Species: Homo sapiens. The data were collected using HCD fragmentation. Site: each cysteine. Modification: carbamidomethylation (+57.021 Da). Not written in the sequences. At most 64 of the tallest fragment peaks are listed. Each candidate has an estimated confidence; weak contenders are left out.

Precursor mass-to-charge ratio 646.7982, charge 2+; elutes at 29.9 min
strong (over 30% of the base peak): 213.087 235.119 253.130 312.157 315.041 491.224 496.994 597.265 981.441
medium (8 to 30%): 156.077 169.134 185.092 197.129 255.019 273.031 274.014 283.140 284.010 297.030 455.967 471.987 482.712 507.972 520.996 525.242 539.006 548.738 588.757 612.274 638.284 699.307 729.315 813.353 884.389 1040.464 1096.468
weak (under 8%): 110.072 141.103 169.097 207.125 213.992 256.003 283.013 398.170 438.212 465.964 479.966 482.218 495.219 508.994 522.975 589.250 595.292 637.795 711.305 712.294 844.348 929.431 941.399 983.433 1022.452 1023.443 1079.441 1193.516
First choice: VPDPANSSSGQPH
Reliability: 99%
Alternatives: none in contention
Calculated mass: 1291.5793 Da
Error: +2.0 ppm
Bonds covered: 11 of 12
From protein: Interleukin-27 receptor subunit alpha (IL27RA, Q6UWB1)
Species: Homo sapiens
Residues the ladder does not order: G10-Q11
Peak identities: [(156.077, "y1"), (253.130, "y2"), (438.212, "y4"), (525.242, "y5"), (612.274, "y6"), (699.307, "y7"), (813.353, "y8"), (884.389, "y9"), (981.441, "y10"), (491.224, "y10^2+"), (1096.468, "y11"), (548.738, "y11^2+"), (1193.516, "y12"), (597.265, "y12^2+"), (197.129, "b2"), (312.157, "b3"), (1040.464, "b11"), (235.119, "y2-H2O"), (398.170, "y8-H2O^2+"), (482.218, "y10-H2O^2+"), (482.712, "y10-NH3^2+"), (1079.441, "y11-NH3"), (588.757, "y12-NH3^2+"), (1022.452, "b11-H2O"), (1023.443, "b11-NH3"), (169.134, "a2"), (637.795, "precursor-H2O^2+"), (638.284, "precursor-NH3^2+"), (141.103, "internal-PA-CO"), (169.097, "internal-PA"), (185.092, "internal-PD-CO"), (213.087, "internal-PD"), (283.140, "internal-PAN"), (495.219, "internal-PDPAN"), (110.072, "immonium H")]